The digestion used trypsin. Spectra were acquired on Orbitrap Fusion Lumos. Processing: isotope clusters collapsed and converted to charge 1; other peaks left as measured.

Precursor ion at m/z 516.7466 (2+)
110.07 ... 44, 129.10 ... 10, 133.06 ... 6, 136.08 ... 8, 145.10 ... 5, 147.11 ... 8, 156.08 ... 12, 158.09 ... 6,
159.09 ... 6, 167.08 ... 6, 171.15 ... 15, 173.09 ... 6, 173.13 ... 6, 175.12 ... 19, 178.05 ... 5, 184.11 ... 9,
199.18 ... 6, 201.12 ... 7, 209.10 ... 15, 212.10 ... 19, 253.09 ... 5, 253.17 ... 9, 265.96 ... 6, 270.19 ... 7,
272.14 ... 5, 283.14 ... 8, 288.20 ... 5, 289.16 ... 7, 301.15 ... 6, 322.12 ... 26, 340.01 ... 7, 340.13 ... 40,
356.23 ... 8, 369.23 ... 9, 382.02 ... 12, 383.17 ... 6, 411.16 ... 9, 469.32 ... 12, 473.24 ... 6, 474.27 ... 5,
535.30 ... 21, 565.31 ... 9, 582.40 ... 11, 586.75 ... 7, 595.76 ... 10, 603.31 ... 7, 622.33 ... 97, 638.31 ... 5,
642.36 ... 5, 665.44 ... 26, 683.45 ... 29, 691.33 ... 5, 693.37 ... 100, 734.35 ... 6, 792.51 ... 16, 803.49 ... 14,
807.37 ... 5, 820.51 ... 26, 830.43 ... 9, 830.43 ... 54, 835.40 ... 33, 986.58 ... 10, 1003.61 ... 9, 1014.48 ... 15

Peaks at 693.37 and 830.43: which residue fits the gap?
The gap amounts to 137.06; the matching residue is histidine (H) at residue mass 137.06.

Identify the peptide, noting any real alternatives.
SDHAGYLGGR
Chance of being right: 0.99

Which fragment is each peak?
immonium H 110.07, immonium Y 136.08, y1-NH3 158.09, y1 175.12, int. HA 209.10, int. DH 253.09, y3-NH3 272.14, y3 289.16, b3-H2O 322.12, b3 340.13, a4 383.17, b4 411.16, y9++ 473.24, y5 565.31, y6 622.33, y7 693.37, y8 830.43